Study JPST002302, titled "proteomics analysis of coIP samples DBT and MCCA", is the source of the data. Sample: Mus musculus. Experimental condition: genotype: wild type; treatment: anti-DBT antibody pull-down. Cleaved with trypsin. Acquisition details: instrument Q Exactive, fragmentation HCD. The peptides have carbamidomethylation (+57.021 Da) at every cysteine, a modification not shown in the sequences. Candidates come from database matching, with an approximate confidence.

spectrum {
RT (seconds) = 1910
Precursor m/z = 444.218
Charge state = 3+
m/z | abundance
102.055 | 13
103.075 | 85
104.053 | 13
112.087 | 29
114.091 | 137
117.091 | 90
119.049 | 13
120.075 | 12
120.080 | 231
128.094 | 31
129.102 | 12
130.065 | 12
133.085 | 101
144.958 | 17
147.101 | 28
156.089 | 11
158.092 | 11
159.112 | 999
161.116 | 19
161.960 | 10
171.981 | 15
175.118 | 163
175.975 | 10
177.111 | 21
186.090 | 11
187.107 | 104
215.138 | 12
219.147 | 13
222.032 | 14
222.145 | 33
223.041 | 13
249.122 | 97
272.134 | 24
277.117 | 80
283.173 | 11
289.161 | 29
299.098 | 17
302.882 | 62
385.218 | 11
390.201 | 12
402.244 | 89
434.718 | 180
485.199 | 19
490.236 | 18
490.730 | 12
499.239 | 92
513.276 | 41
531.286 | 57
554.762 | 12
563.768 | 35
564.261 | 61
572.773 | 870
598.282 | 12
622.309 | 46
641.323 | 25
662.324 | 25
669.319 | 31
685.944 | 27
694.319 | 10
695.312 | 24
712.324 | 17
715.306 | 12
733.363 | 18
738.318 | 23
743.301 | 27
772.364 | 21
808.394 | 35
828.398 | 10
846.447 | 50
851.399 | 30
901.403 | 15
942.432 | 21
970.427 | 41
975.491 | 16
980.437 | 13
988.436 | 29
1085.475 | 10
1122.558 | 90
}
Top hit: SVFEIAMELNR plus a sodium ion in place of a proton (+21.982 Da), site not determined (90%)
Protein: Lipoamide acyltransferase component of branched-chain alpha-keto acid dehydrogenase complex, mitochondrial (Dbt, P53395); Measured neutral mass: 1329.632 Da
Explained peaks: [(175.118, "y1"), (289.161, "y2"), (402.244, "y3"), (531.286, "y4"), (662.324, "y5"), (733.363, "y6"), (846.447, "y7"), (499.239, "y8²⁺"), (572.773, "y9²⁺"), (622.309, "y10²⁺"), (187.107, "b2"), (485.199, "b4"), (598.282, "b5"), (669.319, "b6"), (158.092, "y1-NH3"), (272.134, "y2-NH3"), (385.218, "y3-NH3"), (513.276, "y4-H2O"), (980.437, "y8-NH3"), (490.236, "y8-H2O²⁺"), (490.730, "y8-NH3²⁺"), (563.768, "y9-H2O²⁺"), (564.261, "y9-NH3²⁺"), (159.112, "a2"), (641.323, "a6"), (299.098, "internal FE[Cation:Na]"), (102.055, "imm(E)"), (104.053, "imm(M)"), (112.087, "imm(R-NH3)"), (120.080, "imm(F)")]